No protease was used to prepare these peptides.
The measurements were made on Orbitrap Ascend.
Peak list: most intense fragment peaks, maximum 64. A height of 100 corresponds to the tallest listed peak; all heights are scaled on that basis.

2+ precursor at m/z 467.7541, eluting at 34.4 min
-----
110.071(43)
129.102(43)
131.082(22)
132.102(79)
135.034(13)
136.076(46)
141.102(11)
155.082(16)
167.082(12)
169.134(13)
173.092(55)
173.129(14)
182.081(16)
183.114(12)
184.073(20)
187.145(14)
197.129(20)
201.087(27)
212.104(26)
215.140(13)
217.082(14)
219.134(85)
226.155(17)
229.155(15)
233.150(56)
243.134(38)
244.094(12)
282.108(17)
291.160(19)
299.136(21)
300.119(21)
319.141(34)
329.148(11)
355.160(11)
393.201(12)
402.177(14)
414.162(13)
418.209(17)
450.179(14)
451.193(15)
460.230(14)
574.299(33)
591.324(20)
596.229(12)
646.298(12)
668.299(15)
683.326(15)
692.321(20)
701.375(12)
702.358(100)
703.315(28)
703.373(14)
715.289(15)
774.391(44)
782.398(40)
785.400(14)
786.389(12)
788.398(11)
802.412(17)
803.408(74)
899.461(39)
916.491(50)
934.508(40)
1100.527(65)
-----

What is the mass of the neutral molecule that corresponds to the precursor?
933.494 Da, from (m/z − 1.00728) × 2.

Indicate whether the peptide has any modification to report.
Nope.

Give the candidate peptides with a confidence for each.
- KPAGGYQTI, probability 0.98

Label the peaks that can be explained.
702.358 is b7; 132.102 is y1; 803.408 is b8; 233.150 is y2; 136.076 is immonium Y; 574.299 is b6; 692.321 is y7-NH3; 226.155 is b2; 785.400 is b8-H2O; 215.140 is y2-H2O; 393.201 is b8-H2O 2+; 788.398 is y8-H2O

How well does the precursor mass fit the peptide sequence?
Taking 467.7533 as the calculated m/z, the error equals +1.8 ppm.